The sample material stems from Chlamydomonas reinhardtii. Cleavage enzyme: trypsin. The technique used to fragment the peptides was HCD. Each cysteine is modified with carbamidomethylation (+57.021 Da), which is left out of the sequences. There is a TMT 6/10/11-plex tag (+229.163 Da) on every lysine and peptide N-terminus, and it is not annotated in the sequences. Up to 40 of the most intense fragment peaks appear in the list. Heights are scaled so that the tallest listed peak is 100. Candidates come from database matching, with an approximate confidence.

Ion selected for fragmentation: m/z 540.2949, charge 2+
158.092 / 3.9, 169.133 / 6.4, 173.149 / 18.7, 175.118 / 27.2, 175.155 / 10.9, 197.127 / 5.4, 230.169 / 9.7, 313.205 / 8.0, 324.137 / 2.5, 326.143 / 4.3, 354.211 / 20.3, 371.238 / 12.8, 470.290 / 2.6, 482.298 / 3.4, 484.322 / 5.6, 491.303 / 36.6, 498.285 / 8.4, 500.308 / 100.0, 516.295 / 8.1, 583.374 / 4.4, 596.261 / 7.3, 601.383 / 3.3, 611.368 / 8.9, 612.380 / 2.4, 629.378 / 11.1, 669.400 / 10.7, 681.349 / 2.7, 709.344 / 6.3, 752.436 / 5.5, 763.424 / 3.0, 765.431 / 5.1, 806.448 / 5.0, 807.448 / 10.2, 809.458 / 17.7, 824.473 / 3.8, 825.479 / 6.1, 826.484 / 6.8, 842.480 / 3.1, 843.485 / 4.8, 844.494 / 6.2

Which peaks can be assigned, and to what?
175.118 = y1, 371.238 = y3, 484.322 = y4, 612.380 = y5, 669.400 = y6, 596.261 = b3, 709.344 = b4, 158.092 = y1-17, 354.211 = y3-17, 498.285 = b3-98, 611.368 = b4-98, 681.349 = a4, 491.303 = precursor-98^2, 230.169 = intact tag

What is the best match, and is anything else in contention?
1. T[+79.9663]GQLPVR	0.99

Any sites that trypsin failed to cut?
None.

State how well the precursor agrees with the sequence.
The calculated m/z is 540.2942, so the error is +1.2 ppm.

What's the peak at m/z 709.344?
Ion: b4. m/z: 709.344. Corresponds to the first 4 residues (TGQL), charge 1+.